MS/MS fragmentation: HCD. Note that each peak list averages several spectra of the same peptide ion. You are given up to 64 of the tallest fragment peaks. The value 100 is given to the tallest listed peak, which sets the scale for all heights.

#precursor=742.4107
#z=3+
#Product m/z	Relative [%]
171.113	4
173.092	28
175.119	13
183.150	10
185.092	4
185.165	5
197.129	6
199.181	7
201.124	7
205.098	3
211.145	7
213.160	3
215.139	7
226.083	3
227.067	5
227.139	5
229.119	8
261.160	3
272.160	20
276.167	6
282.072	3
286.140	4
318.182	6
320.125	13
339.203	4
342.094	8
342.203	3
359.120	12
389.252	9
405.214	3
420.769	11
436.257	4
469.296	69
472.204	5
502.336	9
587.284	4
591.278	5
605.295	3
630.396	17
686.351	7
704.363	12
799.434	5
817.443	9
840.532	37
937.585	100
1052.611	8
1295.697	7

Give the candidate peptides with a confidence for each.
TAVIDGFLIDQDPPIQIITR
Reliability: almost certain, 99%

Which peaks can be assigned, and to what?
m/z 175.119: y1
m/z 276.167: y2
m/z 389.252: y3
m/z 502.336: y4
m/z 630.396: y5
m/z 840.532: y7
m/z 420.769: y7^2+
m/z 937.585: y8
m/z 469.296: y8^2+
m/z 1052.611: y9
m/z 1295.697: y11
m/z 173.092: b2
m/z 272.160: b3
m/z 704.363: b7
m/z 817.443: b8
m/z 686.351: b7-18
m/z 799.434: b8-18
m/z 171.113: internal-AV
m/z 183.150: internal-PI-28
m/z 185.165: internal-VI-28
m/z 197.129: internal-IT-18
m/z 201.124: internal-ID-28
m/z 205.098: internal-GF
m/z 211.145: internal-PI
m/z 213.160: internal-VI
m/z 215.139: internal-IT
m/z 229.119: internal-ID
m/z 261.160: internal-FL
m/z 286.140: internal-IDG
m/z 318.182: internal-GFL
m/z 320.125: internal-DGF
m/z 339.203: internal-PIQ
m/z 342.203: internal-LID
m/z 359.120: internal-DQD
m/z 436.257: internal-PPIQ
m/z 472.204: internal-IDQD

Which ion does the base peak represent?
Peak m/z 937.585 -> y8: the last 8 residues (PPIQIITR), charge 1+.

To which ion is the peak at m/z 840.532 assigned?
The identity of the m/z 840.532 peak is y7: the last 7 residues (PIQIITR), charge 1+.

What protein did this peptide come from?
Type I restriction enzyme EcoKI endonuclease subunit (hsdR, P08956), residues 640 to 659.

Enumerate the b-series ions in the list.
b2, b3, b7 and b8.